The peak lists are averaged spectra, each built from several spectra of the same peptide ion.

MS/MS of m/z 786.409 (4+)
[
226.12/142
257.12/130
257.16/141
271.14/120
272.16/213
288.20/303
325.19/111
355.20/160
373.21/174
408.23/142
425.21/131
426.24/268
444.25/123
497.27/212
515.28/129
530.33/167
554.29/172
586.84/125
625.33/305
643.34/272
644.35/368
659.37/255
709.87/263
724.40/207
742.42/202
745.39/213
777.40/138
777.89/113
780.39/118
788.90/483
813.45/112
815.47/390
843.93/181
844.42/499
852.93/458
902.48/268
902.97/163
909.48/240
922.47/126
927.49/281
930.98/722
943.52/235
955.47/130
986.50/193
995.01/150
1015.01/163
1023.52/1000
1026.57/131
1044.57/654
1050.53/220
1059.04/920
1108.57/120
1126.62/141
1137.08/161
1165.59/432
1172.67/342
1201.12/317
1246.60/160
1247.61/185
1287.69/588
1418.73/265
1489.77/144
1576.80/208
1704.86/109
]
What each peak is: [(288.20, "y(2) +IR"), (530.33, "y(4) +LE"), (659.37, "y(5) +E"), (815.47, "y(7) +GV"), (943.52, "y(8) +Q"), (1044.57, "y(9) +T"), (1172.67, "y(10) +K"), (586.84, "y(10)++"), (1287.69, "y(11) +N[Deamidated]"), (644.35, "y(11)++"), (1418.73, "y(12) +M"), (709.87, "y(12)++"), (1489.77, "y(13) +A"), (745.39, "y(13)++"), (1576.80, "y(14) +S"), (788.90, "y(14)++"), (1704.86, "y(15) +Q"), (852.93, "y(15)++"), (902.48, "y(16)++ +V"), (930.98, "y(17)++ +G"), (995.01, "y(18)++ +Q"), (1023.52, "y(19)++ +G"), (1059.04, "y(20)++ +A"), (1108.57, "y(21)++ +V"), (1137.08, "y(22)++ +G"), (1165.59, "y(23)++ +G"), (777.40, "y(23)+++"), (1201.12, "y(24)++ +A"), (272.16, "b(3) +SLA"), (373.21, "b(4) +T"), (444.25, "b(5) +A"), (515.28, "b(6) +A"), (643.34, "b(8) +GA"), (742.42, "b(9) +V"), (813.45, "b(10) +A"), (927.49, "b(12) +GG"), (1026.57, "b(13) +V"), (780.39, "y(14)-NH3++"), (843.93, "y(15)-H2O++"), (844.42, "y(15)-NH3++"), (922.47, "y(17)-NH3++"), (986.50, "y(18)-NH3++"), (1015.01, "y(19)-NH3++"), (1050.53, "y(20)-NH3++"), (355.20, "b(4)-H2O"), (426.24, "b(5)-H2O"), (554.29, "b(7)-H2O"), (625.33, "b(8)-H2O"), (724.40, "b(9)-H2O"), (909.48, "b(12)-H2O"), (257.12, "internal-AGQ"), (271.14, "internal-AAGA"), (902.97, "y(16)++ iso1")]
Proposed sequence: SLATAAGAVAGGVAGQGVQSAMN[Deamidated]KTQGVELEIR
How sure: 0.99
Mods: deamidation on N23
Bonds covered: 26 of 32
Species: Escherichia coli
Order not fixed by the main ion series: S1-A3, G7-A8, G27-V28, L30-E31, I32-R33

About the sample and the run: The sample comes from Escherichia coli. Fragmentation: HCD.